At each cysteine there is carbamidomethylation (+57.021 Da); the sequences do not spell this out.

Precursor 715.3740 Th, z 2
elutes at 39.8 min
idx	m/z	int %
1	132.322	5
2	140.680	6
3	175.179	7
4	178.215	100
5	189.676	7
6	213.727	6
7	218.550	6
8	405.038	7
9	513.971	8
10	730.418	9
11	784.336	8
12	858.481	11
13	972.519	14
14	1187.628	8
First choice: EINTNQEALK[GG]R (0.90)
Modifications: a diglycine remnant of ubiquitin on K10
Molecular formula: C58H100N20O22
Precursor mass error: +0.9 ppm
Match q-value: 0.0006
Protein match: V-type proton ATPase 116 kDa subunit a 1 (ATP6V0A1, Q93050)
Location: 110-120
Observed mass: 1428.733 Da
Residues the ladder does not order: E1-I2, N3-T4, E7-R11
Interpreted peaks: y5 (730.418), y6 (858.481), y7 (972.519), y9 (1187.628)

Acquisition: The specimen is from Homo sapiens. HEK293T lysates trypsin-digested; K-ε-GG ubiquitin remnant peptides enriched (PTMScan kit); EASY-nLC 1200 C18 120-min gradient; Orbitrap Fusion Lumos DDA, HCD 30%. Conditions of this sample: strain: HEK293T; material: cells; genotype: mysterin wild type overexpression; extract: K-ε-GG ubiquitin remnant peptide enrichment. Proteins were proteolysed with trypsin. The spectra come from Orbitrap Fusion Lumos, and fragmentation was by HCD.